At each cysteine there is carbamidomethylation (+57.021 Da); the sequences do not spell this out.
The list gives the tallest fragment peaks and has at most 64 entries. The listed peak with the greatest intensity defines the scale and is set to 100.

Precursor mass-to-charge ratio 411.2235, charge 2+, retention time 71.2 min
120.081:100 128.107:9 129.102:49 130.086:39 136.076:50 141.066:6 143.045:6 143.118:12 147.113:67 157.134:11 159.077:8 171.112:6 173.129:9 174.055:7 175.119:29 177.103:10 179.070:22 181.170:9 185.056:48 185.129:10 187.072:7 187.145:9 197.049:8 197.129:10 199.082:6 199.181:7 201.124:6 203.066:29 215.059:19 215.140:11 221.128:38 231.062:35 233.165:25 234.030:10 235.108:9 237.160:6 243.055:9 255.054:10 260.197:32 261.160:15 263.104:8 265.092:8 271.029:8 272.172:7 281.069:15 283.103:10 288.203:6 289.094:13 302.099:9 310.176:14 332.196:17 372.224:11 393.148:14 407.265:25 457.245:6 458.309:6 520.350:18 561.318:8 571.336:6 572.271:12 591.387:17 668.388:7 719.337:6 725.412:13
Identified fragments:
* 147.113 = y1 +K
* 260.197 = y2 +I
* 407.265 = y3 +F
* 520.350 = y4 +I
* 591.387 = y5 +A
* 231.062 = b2 +DD
* 302.099 = b3 +A
* 129.102 = y1-H2O
* 130.086 = y1-NH3
* 203.066 = a2
* 332.196 = internal-AIF
* 120.081 = imm F
Candidate: DDAIFIK (prob. 0.98)
PTMs: none
Molecular formula: C38H60N8O12
Neutral mass: 820.432 Da
Stretches of unproven order: none

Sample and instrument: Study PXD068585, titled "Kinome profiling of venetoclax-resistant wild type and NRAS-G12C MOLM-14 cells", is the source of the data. This one is from Homo sapiens. Digestion of the proteins employed trypsin. For these measurements the instrument was Q Exactive HF and fragmentation was done by HCD.